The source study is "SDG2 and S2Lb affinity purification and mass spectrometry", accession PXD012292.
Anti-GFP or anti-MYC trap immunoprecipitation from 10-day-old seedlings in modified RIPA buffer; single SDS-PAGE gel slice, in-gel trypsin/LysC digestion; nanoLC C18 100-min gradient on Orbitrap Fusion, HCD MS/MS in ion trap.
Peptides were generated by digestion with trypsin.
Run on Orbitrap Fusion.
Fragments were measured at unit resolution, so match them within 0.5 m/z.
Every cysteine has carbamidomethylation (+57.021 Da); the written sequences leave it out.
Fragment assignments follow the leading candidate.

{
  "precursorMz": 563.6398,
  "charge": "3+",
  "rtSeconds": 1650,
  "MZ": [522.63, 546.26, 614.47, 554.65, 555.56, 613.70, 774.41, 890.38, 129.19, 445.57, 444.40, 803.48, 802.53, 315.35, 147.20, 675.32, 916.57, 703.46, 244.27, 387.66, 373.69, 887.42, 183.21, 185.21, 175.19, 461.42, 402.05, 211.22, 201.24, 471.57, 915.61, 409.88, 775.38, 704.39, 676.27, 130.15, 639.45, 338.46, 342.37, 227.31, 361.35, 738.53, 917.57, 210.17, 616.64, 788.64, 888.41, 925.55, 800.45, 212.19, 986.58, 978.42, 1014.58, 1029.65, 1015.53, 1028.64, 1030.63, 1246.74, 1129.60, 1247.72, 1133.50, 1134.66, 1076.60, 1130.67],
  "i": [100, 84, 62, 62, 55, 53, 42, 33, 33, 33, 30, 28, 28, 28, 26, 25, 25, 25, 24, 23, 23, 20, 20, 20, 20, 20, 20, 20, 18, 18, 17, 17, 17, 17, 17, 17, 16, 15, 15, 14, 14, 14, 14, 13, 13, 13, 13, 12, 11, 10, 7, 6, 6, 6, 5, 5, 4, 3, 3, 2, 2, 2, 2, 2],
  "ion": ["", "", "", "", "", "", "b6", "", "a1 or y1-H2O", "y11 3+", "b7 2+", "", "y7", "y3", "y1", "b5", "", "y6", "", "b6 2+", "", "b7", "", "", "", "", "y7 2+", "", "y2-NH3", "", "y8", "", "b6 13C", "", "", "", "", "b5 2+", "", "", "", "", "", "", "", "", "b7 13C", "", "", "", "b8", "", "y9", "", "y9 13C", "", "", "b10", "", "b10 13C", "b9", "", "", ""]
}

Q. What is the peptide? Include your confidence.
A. RPTCCVLVM(ox)LKPAK (prob. 99%)

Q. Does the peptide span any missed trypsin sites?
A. It has none.